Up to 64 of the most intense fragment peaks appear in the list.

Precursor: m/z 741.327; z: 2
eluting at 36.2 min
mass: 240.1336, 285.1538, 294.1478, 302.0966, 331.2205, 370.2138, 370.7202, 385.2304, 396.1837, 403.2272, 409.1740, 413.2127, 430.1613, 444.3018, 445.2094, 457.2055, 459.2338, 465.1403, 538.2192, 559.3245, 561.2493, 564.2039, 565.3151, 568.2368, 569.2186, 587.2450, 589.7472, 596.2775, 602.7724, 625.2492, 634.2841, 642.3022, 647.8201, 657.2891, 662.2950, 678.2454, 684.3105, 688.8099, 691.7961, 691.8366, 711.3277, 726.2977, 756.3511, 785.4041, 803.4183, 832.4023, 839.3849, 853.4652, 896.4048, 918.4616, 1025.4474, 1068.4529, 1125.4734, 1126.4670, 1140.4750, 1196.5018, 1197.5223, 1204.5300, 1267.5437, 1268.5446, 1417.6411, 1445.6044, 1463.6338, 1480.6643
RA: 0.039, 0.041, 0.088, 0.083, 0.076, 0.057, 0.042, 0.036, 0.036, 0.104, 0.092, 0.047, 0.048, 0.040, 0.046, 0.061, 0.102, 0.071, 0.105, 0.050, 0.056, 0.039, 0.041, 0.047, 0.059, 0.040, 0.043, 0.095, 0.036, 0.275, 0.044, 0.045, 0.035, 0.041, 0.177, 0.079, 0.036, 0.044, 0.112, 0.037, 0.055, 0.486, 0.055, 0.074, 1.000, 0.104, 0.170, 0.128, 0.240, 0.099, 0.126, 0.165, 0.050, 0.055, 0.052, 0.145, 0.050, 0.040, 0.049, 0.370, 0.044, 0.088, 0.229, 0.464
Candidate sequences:
1. VNAGDEGITSEDM[Oxidation]K | 99%
Elemental formula: C58H96N16O27S; Explained intensity: 38%; Bond coverage: 12 of 13; Protein: Iron-sulfur cluster biogenesis chaperone, mitochondrial (ssc1, P22774); Protein positions: 622-635; Measured neutral mass: 1480.639 Da
Assignments:
- b3, 285.1538
- y2, 294.1478
- int. GDE, 302.0966
- y3, 409.1740
- b5, 457.2055
- y4, 538.2192
- y5-CH4SO, 561.2493
- b6-H2O, 568.2368
- b6-NH3, 569.2186
- y5, 625.2492
- y13 2+, 691.7961
- y6, 726.2977
- b8, 756.3511
- y8-CH4SO, 832.4023
- y7, 839.3849
- y8, 896.4048
- y9, 1025.4474
- y10, 1140.4750
- y12-CH4SO, 1204.5300
- y12, 1268.5446

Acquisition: Taxon: Schizosaccharomyces pombe 927. Recorded for this sample: material: mitochondria; extract: anti-cMyc immunoprecipitate. Enzyme used for proteolysis: trypsin. Mass spectrometer: timsTOF Pro.